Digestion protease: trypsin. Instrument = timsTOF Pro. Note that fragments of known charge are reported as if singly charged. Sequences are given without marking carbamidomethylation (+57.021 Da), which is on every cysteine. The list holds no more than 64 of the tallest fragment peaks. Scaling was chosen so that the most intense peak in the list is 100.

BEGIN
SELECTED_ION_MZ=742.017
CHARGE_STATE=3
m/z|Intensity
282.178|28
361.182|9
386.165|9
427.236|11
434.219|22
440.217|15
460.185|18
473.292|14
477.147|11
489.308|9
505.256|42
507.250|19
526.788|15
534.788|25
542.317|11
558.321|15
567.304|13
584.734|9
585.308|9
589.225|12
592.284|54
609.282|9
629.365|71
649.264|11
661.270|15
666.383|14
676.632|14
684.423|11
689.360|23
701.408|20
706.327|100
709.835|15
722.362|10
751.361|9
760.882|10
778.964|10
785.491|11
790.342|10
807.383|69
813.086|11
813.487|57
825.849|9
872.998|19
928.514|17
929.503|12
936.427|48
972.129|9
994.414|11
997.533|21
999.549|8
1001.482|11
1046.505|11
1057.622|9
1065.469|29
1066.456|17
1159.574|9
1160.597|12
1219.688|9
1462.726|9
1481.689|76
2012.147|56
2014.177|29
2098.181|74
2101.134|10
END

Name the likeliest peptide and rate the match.
PALYLAALDCAEETNSAVCR [confident, 99%]

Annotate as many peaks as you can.
ion	m/z
b_3	282.178
b_4-18	427.236
y_3	434.219
int(ALDC)	460.185
y_4	505.256
b_5	558.321
y_5	592.284
b_6	629.365
y_6	706.327
a_8	785.491
y_7-17	790.342
y_7	807.383
b_8	813.487
b_9	928.514
y_8	936.427
y_9	1065.469
b_11	1159.574